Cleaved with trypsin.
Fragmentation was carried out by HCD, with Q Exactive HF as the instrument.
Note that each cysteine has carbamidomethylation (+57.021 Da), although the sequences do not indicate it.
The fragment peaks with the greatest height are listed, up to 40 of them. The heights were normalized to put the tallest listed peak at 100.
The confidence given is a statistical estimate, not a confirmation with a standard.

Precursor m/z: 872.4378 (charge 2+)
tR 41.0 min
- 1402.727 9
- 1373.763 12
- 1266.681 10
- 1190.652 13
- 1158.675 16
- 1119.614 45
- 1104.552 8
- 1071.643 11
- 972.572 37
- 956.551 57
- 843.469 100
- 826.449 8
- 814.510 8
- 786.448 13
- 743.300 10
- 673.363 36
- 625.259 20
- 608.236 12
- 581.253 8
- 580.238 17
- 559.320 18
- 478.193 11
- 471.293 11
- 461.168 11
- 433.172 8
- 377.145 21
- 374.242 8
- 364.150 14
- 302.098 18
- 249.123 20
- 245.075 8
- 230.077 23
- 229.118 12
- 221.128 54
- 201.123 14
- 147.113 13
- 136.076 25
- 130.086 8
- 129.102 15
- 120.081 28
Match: TFDNFYIGINGGAQVK - high, 99%
Modified residues: none; Calculated mass: 1742.8628 Da; Share of listed intensity explained: 71%; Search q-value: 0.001; Neutral mass: 1742.861 Da; Order not fixed by the main ion series: T1-F2, G11-A13, Q14-V15
Marked peaks:
imm(F) 120.081
y1-H2O 129.102
y1-NH3 130.086
imm(Y) 136.076
y1 147.113
a2 221.128
DN internal 230.077
b2 249.123
b3 364.150
y3 374.242
FDN internal 377.145
b4-NH3 461.168
b4 478.193
y6 559.320
b5-NH3 608.236
b5 625.259
y7 673.363
y8 786.448
y9 843.469
y10 956.551
y11 1119.614
y12 1266.681